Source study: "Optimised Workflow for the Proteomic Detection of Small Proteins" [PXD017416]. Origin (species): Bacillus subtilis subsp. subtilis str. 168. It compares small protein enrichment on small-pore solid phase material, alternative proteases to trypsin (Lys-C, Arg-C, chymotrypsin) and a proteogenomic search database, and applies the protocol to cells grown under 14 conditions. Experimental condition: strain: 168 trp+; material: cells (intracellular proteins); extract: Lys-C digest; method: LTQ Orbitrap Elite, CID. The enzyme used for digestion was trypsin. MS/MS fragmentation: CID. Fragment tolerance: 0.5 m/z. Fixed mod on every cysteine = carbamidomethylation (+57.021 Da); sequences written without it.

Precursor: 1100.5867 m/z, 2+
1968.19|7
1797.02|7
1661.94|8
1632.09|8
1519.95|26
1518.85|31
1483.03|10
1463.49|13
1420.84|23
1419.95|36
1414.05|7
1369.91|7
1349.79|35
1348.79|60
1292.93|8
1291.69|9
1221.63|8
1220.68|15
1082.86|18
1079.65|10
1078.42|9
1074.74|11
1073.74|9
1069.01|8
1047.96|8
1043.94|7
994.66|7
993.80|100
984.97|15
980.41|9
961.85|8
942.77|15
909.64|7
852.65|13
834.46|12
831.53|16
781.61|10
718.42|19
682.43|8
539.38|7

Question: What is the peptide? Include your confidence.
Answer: LTPEQIVAGAM(ox)ELLNEAGISK
Assignment confidence: strong, 90%
Could also be: none

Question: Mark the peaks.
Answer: 718.42 y7+ | 831.53 y8+ | 1073.74 y10+ | 1220.68 y11+ | 1291.69 y12+ | 1348.79 y13+ | 1419.95 y14+ | 1518.85 y15+ | 1632.09 y16+ | 993.80 y19++ | 1043.94 y20++ | 682.43 b6+ | 781.61 b7+ | 852.65 b8+ | 909.64 b9+ | 980.41 b10+ | 1369.91 b13+ | 1483.03 b14+ | 1797.02 b17+ | 1968.19 y19-H2O+ | 834.46 b8-H2O+ | 1221.63 y11+ M+1 | 1349.79 y13+ M+1 | 1420.84 y14+ M+1 | 1519.95 y15+ M+1

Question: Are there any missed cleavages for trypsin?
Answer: None were missed.

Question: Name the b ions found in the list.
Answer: b6, b7, b8, b9, b10, b13, b14 and b17.